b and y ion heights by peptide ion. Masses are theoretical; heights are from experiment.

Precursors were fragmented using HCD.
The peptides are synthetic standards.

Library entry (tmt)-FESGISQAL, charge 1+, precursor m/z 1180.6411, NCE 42
  132.102=4 "y1"
  203.139=2 "y2"
  377.239=80 "b1"
  506.281=95 "b2"
  593.313=69 "b3"
  650.335=100 "b4"
  763.419=19 "b5"
  850.451=10 "b6"
  978.509=3 "b7"

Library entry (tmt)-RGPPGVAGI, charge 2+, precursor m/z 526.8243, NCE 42
  132.102=58 "y1"
  189.123=81 "y2"
  260.160=12 "y3"
  319.203=18 "b4 2+"
  347.714=100 "b5 2+"
  386.271=32 "b1"
  397.248=96 "b6 2+"
  432.766=63 "b7 2+"
  443.293=16 "b2"
  461.277=38 "b8 2+"
  513.303=6 "y6"
  610.356=19 "y7"
  694.420=60 "b5"
  793.488=36 "b6"
  864.525=11 "b7"
  921.547=14 "b8"

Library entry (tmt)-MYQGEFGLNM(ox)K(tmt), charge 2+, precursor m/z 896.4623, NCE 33
  361.211=100 "b1"
  376.276=47 "y1"
  523.311=5 "y2"
  524.274=59 "b2"
  637.354=11 "y3"
  652.333=48 "b3"
  709.354=18 "b4"
  750.438=3 "y4"
  807.460=16 "y5"
  838.397=54 "b5"
  954.528=8 "y6"
  985.465=19 "b6"
  1042.487=20 "b7"
  1083.571=2 "y7"
  1140.592=7 "y8"
  1155.571=16 "b8"
  1268.651=4 "y9"
  1269.614=16 "b9"
  1431.714=4 "y10"

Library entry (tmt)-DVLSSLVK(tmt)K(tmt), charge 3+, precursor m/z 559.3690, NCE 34
  345.197=66 "b1"
  367.270=17 "y2 2+"
  376.276=44 "y1"
  416.805=30 "y3 2+"
  444.266=44 "b2"
  473.347=12 "y4 2+"
  516.863=24 "y5 2+"
  557.350=32 "b3"
  560.379=89 "y6 2+"
  616.921=78 "y7 2+"
  644.382=11 "b4"
  650.916=43 "b8 2+"
  666.455=100 "y8 2+"
  731.414=17 "b5"
  733.534=24 "y2"
  832.602=10 "y3"
  844.498=14 "b6"
  943.566=11 "b7"
  1119.750=6 "y6"

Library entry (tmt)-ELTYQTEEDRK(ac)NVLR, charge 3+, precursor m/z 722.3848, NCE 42
  175.119=100 "y1"
  288.203=14 "y2"
  359.213=55 "b1"
  387.271=8 "y3"
  414.264=41 "y6 2+"
  471.778=16 "y7 2+"
  472.297=46 "b2"
  501.314=18 "y4"
  536.299=9 "y8 2+"
  573.345=80 "b3"
  671.420=23 "y5"
  736.408=25 "b4"
  747.867=4 "b10 2+"
  796.905=4 "y12 2+"
  827.521=5 "y6"
  832.920=2 "b11 2+"
  847.429=4 "y13 2+"
  864.466=14 "b5"
  889.942=15 "b12 2+"
  903.971=8 "y14 2+"
  996.018=4 "b14 2+"
  1094.557=4 "b7"
  1223.599=2 "b8"
  1338.626=3 "b9"

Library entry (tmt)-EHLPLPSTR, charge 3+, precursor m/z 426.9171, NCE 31
  175.119=5 "y1"
  230.629=7 "y4 2+"
  248.639=11 "b2 2+"
  276.167=1 "y2"
  305.182=8 "b3 2+"
  335.698=2 "y6 2+"
  353.708=5 "b4 2+"
  359.213=20 "b1"
  363.199=5 "y3"
  410.250=1 "b5 2+"
  460.251=96 "y4"
  496.272=100 "b2"
  573.336=11 "y5"
  609.356=45 "b3"
  670.388=66 "y6"

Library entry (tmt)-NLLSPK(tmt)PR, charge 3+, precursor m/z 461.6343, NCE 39
  175.119=29 "y1"
  272.172=28 "y2"
  315.218=1 "y3 2+"
  344.213=59 "b1"
  363.745=21 "y4 2+"
  407.261=13 "y5 2+"
  457.297=100 "b2"
  463.803=13 "y6 2+"
  520.345=14 "y7 2+"
  556.366=61 "b6 2+"
  570.381=46 "b3"
  629.430=6 "y3"
  657.413=33 "b4"
  726.482=20 "y4"
  754.466=2 "b5"
  813.514=19 "y5"
  926.598=12 "y6"
  1039.682=5 "y7"

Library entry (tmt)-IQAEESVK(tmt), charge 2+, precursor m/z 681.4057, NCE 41
  343.254=68 "b1"
  376.276=100 "y1"
  471.313=56 "b2"
  475.344=36 "y2"
  542.350=26 "b3"
  562.376=40 "y3"
  671.393=34 "b4"
  691.419=23 "y4"
  800.435=31 "b5"
  820.461=18 "y5"
  887.467=36 "b6"
  891.498=21 "y6"
  986.536=15 "b7"
  1019.557=26 "y7"

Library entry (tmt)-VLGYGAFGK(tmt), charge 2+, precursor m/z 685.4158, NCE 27
  329.239=100 "b1"
  376.276=11 "y1"
  433.297=30 "y2"
  442.323=65 "b2"
  499.344=30 "b3"
  521.300=4 "y8 2+"
  580.366=28 "y3"
  651.403=15 "y4"
  662.407=44 "b4"
  708.424=59 "y5"
  719.429=16 "b5"
  790.466=22 "b6"
  871.488=23 "y6"
  928.509=69 "y7"
  937.534=15 "b7"
  994.556=6 "b8"
  1041.593=82 "y8"

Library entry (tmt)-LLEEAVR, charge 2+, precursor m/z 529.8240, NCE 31
  175.119=100 "y1"
  274.187=5 "y2"
  343.254=31 "b1"
  345.224=55 "y3"
  456.338=17 "b2"
  474.267=41 "y4"
  585.381=43 "b3"
  603.310=12 "y5"
  714.424=79 "b4"
  716.394=41 "y6"
  785.461=98 "b5"
  884.529=50 "b6"

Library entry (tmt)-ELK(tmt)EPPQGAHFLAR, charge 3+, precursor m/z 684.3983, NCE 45
  175.119=81 "y1"
  246.156=13 "y2"
  322.187=4 "y5 2+"
  359.213=95 "b1"
  386.217=2 "y7 2+"
  415.281=36 "b3 2+"
  472.297=41 "b2"
  479.802=75 "b4 2+"
  498.772=5 "y9 2+"
  506.309=25 "y4"
  528.329=40 "b5 2+"
  547.299=3 "y10 2+"
  576.855=3 "b6 2+"
  640.884=27 "b7 2+"
  643.367=15 "y5"
  669.395=60 "b8 2+"
  704.914=33 "b9 2+"
  714.405=10 "y6"
  771.426=34 "y7"
  790.449=2 "y12 2+"
  829.555=16 "b3"
  899.485=19 "y8"
  958.597=25 "b4"
  996.537=41 "y9"
  1093.590=100 "y10"
  1222.633=9 "y11"

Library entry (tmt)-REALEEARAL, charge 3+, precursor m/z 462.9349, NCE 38
  132.102=50 "y1"
  193.639=56 "b1 2+"
  203.139=31 "y2"
  258.161=66 "b2 2+"
  293.679=41 "b3 2+"
  350.221=24 "b4 2+"
  359.240=12 "y3"
  386.271=4 "b1"
  414.742=90 "b5 2+"
  430.277=88 "y4"
  479.264=100 "b6 2+"
  514.782=33 "b7 2+"
  559.320=51 "y5"
  586.351=3 "b3"
  688.362=51 "y6"
  801.446=13 "y7"
  828.478=3 "b5"
  872.484=11 "y8"
  957.520=4 "b6"
  1001.526=6 "y9"
  1028.557=3 "b7"